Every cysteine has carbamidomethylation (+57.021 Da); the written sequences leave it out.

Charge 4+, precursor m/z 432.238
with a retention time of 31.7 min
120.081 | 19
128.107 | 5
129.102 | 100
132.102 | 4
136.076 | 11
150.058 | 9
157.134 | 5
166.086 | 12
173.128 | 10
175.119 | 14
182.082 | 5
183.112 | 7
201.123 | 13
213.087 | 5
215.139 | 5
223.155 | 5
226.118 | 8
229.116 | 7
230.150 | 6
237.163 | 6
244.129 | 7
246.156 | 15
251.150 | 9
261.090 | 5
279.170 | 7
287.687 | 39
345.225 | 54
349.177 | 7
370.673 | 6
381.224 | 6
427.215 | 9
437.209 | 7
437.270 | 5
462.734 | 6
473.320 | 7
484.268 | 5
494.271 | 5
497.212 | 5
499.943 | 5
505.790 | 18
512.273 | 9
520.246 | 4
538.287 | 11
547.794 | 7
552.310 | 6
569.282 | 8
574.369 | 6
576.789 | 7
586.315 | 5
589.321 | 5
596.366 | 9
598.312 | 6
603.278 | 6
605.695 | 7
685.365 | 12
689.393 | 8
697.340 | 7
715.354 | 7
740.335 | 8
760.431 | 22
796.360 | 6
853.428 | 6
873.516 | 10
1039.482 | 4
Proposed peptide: IDKDMIHIADTKVAR
Match confidence: secure, 99%
Mods: none | Molecular formula: C74H128N22O23S | Theoretical neutral mass: 1724.9243 Da | Share of listed intensity explained: 47% | Cleavages seen: 13 of 14 | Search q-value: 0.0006 | Protein match: Eukaryotic translation initiation factor 3 subunit L (EIF3L, Q9Y262) | Position in protein: 523-537 | Taxon: Homo sapiens | Termini: one end was not made by the enzyme | Order not shown by the fragments: D4-M5
Matched peaks: 175.119: y1 | 246.156: y2 | 345.225: y3 | 473.320: y4 | 237.163: y4++ | 574.369: y5 | 287.687: y5++ | 689.393: y6 | 760.431: y7 | 873.516: y8 | 505.790: y9++ | 685.365: y12++ | 499.943: y13+++ | 538.287: y14+++ | 229.116: b2 | 603.278: b5 | 853.428: b7 | 427.215: b7++ | 576.789: b10++ | 494.271: b13+++ | 279.170: y5-NH3++ | 201.123: a2 | 223.155: internal IH-CO | 230.150: internal TK | 244.129: internal DK | 251.150: internal IH

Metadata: Organism: Homo sapiens. Sample details: strain: HEK 293T; extract: chymotrypsin digest. Enzymatic digestion was performed using chymotrypsin. Mass spectrometer: Q Exactive. Fragmentation method: HCD.